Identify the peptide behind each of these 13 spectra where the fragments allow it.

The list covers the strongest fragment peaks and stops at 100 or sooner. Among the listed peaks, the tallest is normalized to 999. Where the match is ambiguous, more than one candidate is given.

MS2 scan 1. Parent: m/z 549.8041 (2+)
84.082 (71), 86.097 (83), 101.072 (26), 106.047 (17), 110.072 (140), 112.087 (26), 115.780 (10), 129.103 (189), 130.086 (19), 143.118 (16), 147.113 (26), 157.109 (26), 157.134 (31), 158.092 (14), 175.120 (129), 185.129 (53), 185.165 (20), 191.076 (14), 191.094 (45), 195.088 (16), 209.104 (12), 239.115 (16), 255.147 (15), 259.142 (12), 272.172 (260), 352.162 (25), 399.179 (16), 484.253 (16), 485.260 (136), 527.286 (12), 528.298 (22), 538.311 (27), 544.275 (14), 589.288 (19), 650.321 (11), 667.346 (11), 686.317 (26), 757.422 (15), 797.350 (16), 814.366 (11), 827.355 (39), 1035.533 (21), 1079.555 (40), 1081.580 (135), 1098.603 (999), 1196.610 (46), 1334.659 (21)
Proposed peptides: unknown

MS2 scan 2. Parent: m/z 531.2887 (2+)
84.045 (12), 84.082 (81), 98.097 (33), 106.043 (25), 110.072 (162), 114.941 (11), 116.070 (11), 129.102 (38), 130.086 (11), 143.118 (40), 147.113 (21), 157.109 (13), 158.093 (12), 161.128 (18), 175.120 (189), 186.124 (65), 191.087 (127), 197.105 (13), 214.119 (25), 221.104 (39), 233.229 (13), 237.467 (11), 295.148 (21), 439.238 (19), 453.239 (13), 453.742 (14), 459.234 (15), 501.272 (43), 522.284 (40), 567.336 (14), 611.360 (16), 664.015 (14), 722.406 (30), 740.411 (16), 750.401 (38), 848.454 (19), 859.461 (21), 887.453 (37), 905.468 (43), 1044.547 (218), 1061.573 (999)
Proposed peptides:
1. RGGHSVGVHR 90%
PTMs: none
Calculated monoisotopic mass: 1060.5639 Da
Protein's organism: Streptomyces rimosus
Assignments: precursor (1061.573) | y1 (175.120) | imm. H (110.072) | y9 (905.468) | precursor-H2O 2+ (522.284) | b8 (750.401) | b9 (887.453) | a8 (722.406) | a9 (859.461) | y2-NH3 (295.148) | y8 (848.454) | y5 (567.336) | y9 2+ M+1 (453.742) | y1-H2O (157.109) | y9 2+ (453.239) | b2-NH3 (197.105) | y1-NH3 (158.093)

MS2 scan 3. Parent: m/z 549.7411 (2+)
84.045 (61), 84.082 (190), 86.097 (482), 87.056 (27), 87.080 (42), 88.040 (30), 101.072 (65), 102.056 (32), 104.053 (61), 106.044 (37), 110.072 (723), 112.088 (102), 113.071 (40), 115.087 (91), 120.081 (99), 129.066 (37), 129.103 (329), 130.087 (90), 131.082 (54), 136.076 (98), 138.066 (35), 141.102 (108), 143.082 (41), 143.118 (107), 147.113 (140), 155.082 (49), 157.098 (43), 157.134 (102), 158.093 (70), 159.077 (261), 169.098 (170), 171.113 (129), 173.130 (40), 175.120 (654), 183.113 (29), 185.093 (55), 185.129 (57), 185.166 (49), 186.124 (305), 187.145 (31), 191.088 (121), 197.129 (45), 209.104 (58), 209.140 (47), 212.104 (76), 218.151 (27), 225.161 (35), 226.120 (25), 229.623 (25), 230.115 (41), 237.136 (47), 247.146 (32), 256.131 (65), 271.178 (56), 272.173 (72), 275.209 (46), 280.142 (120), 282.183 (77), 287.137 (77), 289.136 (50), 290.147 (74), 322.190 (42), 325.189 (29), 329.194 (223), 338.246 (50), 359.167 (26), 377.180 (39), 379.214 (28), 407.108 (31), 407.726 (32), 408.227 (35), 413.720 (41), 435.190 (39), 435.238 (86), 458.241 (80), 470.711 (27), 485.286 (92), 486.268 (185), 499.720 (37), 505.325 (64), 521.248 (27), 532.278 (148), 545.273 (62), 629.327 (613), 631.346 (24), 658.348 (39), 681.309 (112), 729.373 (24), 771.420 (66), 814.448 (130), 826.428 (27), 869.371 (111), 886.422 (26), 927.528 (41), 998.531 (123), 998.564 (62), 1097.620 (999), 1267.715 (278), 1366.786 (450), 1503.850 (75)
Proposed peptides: no confident match

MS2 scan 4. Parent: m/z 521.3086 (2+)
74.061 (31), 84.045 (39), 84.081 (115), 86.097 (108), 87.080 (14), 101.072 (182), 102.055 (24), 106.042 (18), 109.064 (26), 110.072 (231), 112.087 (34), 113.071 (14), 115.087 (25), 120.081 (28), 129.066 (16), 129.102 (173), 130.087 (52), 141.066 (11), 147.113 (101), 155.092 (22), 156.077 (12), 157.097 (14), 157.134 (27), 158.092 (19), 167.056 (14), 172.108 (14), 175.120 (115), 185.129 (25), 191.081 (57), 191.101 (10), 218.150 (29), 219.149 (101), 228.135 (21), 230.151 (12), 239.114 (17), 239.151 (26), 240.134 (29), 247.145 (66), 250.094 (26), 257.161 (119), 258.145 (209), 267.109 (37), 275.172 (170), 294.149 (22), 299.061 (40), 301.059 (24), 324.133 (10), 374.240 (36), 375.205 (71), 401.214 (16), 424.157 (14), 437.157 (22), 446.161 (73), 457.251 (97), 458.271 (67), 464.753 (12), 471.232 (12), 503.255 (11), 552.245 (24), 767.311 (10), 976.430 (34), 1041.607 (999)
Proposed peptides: unidentified

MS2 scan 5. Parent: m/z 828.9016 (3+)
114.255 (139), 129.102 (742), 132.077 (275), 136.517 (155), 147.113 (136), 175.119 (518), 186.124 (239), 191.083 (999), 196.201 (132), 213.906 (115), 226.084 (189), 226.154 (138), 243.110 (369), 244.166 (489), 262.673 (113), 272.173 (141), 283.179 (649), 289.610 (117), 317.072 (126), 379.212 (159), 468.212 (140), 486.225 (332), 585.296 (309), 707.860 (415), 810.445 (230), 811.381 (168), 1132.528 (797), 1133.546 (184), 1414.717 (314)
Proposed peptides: not identified

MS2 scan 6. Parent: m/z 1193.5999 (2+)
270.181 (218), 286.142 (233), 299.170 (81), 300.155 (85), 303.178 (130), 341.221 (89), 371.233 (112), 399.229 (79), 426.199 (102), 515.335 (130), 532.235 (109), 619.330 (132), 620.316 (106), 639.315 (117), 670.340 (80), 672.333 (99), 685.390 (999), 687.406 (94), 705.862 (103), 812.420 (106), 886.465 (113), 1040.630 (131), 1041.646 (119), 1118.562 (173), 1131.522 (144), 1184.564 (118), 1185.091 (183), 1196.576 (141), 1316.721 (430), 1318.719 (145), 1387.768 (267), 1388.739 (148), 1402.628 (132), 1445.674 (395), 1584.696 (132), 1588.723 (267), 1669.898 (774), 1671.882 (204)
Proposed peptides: unassigned

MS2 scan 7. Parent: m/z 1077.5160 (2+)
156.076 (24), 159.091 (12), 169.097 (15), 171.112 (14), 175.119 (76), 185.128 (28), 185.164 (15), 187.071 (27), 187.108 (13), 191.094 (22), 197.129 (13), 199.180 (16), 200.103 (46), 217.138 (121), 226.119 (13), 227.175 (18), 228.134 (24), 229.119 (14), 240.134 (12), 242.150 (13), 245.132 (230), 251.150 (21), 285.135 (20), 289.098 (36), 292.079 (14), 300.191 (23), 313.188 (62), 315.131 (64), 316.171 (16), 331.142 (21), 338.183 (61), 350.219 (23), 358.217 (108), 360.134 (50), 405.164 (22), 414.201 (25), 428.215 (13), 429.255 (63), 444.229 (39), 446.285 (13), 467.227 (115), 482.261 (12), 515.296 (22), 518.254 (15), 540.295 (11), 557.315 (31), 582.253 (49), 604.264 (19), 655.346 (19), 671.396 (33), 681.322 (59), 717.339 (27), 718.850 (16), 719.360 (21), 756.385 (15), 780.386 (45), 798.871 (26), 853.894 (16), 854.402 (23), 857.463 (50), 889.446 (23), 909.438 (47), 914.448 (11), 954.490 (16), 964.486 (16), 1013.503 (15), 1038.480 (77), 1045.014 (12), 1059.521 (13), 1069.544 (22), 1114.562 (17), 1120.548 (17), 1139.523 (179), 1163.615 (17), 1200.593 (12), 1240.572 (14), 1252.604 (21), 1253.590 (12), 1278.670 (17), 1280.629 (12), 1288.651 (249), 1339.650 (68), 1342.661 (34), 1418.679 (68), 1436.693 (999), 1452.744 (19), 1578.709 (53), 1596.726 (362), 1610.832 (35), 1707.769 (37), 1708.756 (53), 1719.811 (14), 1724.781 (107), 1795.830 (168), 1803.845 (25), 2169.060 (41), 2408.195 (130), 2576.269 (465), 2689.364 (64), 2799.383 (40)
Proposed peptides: no confident match

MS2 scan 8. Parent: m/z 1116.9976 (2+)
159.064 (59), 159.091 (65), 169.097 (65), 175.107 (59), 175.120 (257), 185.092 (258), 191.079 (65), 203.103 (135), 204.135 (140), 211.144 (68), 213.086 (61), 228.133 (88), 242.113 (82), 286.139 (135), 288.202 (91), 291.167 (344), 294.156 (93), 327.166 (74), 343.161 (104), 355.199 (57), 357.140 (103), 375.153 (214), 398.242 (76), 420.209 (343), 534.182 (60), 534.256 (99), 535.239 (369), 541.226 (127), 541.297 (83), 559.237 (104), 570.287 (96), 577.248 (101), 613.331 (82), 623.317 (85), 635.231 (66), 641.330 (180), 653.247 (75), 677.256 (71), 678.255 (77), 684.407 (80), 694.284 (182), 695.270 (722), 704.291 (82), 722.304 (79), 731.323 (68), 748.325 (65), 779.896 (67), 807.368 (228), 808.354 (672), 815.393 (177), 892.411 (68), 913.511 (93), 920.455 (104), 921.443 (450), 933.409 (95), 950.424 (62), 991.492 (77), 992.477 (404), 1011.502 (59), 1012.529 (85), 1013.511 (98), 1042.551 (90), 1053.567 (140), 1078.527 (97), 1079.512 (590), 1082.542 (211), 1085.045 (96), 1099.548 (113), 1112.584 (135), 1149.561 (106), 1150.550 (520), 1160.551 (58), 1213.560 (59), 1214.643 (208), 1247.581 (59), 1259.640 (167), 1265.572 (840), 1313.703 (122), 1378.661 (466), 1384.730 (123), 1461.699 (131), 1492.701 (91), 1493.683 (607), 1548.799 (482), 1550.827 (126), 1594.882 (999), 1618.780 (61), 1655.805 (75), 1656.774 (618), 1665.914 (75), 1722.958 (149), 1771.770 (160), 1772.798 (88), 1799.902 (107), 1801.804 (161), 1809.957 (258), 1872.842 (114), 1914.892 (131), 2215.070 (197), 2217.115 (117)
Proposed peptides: unassigned

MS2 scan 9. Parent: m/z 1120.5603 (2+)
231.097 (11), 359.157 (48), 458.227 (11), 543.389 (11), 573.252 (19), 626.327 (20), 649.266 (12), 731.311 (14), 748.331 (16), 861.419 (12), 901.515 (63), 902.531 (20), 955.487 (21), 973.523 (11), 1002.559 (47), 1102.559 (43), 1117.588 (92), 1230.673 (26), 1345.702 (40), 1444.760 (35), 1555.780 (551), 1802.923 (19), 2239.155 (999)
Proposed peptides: unknown

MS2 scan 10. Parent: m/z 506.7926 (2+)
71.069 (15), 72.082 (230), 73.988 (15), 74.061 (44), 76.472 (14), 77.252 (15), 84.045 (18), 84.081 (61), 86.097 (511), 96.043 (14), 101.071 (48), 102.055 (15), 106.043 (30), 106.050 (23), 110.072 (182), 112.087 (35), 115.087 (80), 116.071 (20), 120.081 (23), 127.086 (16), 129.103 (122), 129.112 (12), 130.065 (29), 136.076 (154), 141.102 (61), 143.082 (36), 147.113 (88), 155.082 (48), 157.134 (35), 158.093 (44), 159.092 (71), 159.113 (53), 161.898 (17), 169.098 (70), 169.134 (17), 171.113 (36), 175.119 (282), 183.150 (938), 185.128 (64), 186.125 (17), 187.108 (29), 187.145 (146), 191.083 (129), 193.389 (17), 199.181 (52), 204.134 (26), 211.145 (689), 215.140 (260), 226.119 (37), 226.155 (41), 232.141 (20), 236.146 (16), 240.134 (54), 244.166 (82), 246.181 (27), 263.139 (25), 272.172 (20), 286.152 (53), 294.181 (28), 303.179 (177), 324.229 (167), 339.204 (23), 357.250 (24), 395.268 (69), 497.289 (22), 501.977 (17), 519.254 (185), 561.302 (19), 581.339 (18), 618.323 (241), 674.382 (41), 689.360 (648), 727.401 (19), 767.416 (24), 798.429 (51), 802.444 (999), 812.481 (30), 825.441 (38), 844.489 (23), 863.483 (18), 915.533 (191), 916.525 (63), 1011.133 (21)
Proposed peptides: not identified

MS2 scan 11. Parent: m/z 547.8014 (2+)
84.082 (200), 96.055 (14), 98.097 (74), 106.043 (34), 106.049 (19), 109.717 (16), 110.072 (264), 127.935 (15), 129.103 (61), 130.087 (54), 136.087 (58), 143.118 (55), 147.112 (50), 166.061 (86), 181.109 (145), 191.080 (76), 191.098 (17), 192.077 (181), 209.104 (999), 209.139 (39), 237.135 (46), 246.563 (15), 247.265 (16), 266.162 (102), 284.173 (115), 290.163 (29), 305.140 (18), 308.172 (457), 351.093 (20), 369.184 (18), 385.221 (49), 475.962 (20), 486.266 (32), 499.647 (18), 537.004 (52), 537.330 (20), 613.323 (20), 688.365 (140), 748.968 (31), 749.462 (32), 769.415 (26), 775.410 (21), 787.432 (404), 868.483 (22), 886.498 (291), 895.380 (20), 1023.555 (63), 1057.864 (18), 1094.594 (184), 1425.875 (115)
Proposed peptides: unassigned

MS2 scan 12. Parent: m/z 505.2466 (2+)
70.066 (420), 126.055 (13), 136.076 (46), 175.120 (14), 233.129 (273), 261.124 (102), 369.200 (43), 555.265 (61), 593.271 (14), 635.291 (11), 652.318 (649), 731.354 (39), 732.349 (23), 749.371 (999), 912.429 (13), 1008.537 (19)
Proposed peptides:
1. PYPPGEHGR 90%
PTMs: none
Calculated monoisotopic mass: 1008.4777 Da
Assignments: y7 (749.371) | y6 (652.318) | imm. P (70.066) | a2 (233.129) | b2 (261.124) | y5 (555.265) | imm. Y (136.076) | y3 (369.200) | y7-H2O (731.354) | y7-NH3 (732.349) | y1 (175.120) | y8 (912.429) | y6-NH3 (635.291)

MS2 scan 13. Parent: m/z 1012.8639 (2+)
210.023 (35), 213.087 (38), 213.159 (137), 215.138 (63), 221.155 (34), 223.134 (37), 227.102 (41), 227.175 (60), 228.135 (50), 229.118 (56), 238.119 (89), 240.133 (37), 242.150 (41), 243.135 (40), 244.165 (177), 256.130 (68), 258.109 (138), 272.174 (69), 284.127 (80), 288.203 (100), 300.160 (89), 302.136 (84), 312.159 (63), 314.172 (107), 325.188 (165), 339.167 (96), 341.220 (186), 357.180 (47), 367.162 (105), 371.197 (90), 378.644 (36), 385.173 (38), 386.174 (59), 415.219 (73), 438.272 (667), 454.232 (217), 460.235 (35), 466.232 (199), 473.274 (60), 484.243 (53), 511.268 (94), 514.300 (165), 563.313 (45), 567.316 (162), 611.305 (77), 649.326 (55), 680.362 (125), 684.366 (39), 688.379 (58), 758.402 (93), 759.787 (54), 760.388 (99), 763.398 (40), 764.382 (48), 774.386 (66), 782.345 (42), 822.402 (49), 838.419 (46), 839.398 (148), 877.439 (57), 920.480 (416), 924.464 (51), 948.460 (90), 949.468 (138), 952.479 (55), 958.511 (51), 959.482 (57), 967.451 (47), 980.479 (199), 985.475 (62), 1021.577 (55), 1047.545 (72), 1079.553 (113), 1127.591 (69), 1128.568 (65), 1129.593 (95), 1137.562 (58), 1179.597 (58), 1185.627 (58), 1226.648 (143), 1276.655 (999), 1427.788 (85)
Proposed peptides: unidentified

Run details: The analysed material came from Streptomyces rimosus subsp. rimosus. Peptides were produced with trypsin as the protease. Measured on Q Exactive HF. The software merged each recognised isotope cluster into one peak at charge 1.